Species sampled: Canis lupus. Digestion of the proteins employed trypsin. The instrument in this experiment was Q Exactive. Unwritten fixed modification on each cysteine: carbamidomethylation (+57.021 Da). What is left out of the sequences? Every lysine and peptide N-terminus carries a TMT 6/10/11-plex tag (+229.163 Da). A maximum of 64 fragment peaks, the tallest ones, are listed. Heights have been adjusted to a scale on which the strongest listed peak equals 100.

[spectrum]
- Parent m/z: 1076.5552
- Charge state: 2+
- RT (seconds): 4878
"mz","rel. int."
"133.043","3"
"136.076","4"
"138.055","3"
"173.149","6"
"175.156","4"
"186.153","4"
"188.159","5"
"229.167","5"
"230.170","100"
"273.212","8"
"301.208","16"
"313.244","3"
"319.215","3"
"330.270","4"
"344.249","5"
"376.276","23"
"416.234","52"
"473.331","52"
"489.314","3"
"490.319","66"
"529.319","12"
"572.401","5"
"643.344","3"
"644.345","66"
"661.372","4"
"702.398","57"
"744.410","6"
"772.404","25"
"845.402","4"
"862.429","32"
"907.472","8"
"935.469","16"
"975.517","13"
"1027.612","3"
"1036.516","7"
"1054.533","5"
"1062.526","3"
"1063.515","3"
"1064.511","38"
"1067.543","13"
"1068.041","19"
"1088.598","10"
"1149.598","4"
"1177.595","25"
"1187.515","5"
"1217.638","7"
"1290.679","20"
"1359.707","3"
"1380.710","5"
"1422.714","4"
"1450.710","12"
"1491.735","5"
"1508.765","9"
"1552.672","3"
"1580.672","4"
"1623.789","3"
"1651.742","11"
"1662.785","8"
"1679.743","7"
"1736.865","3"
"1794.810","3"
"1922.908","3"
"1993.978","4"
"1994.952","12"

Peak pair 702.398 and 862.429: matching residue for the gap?
The gap is 160.031, which matches cysteine (C) with carbamidomethylation, residue mass 160.031.

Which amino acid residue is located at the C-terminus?
That is lysine (K).

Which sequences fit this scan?
* ADLDQYELLCPDNK - 99%

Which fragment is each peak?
{"133.043": "imm(C(cam))", "136.076": "imm(Y)", "230.170": "intact tag", "273.212": "a1", "301.208": "b1", "376.276": "y1", "416.234": "b2", "490.319": "y2", "529.319": "b3", "644.345": "b4", "702.398": "y4", "744.410": "a5", "772.404": "b5", "845.402": "y5-NH3", "862.429": "y5", "907.472": "a6", "935.469": "b6", "975.517": "y6", "1036.516": "a7", "1064.511": "b7", "1067.543": "parent-H2O 2+", "1068.041": "parent-NH3 2+", "1088.598": "y7", "1149.598": "a8", "1177.595": "b8", "1217.638": "y8", "1290.679": "b9", "1380.710": "y9", "1422.714": "a10", "1450.710": "b10", "1491.735": "y10-NH3", "1508.765": "y10", "1623.789": "y11", "1662.785": "b12", "1736.865": "y12"}

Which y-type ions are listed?
y1, y2, y4, y5, y6, y7, y8, y9, y10, y11 and y12.